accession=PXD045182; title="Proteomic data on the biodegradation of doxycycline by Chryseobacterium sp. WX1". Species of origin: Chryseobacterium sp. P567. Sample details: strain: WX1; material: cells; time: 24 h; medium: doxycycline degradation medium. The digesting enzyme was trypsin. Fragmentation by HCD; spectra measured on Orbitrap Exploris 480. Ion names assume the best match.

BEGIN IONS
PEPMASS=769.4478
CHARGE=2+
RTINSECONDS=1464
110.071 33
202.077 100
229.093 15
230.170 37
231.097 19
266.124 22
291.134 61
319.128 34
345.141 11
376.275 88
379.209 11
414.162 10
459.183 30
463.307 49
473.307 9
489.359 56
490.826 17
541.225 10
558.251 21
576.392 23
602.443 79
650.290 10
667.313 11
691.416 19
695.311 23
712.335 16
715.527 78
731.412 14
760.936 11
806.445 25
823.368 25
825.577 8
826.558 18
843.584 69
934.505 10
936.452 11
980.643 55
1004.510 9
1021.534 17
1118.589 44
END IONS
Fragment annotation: 376.28 -> y1 +K[+229.1629], 489.36 -> y2 +L, 602.44 -> y3 +L, 715.53 -> y4 +I, 843.58 -> y5 +Q, 980.64 -> y6 +H, 490.83 -> y6²⁺, 231.10 -> b2 +TE, 345.14 -> b3 +N, 459.18 -> b4 +N, 558.25 -> b5 +V, 695.31 -> b6 +H, 823.37 -> b7 +Q, 936.45 -> b8 +I, 826.56 -> y5-NH3, 541.23 -> b5-NH3, 667.31 -> a6, 760.94 -> prec-NH3²⁺, 229.09 -> NN internal, 266.12 -> HQ internal, 379.21 -> HQI internal, 110.07 -> H immonium, 230.17 -> tag ion
Candidate: TENNVHQILLK[+229.1629]
Confidence in the match: very high
Molecular formula: C65[13C]4H117N18[15N]O20 | Precursor mass error: -1.1 ppm | Neutral mass: 1536.881 Da | Stretches of unproven order: T1-E2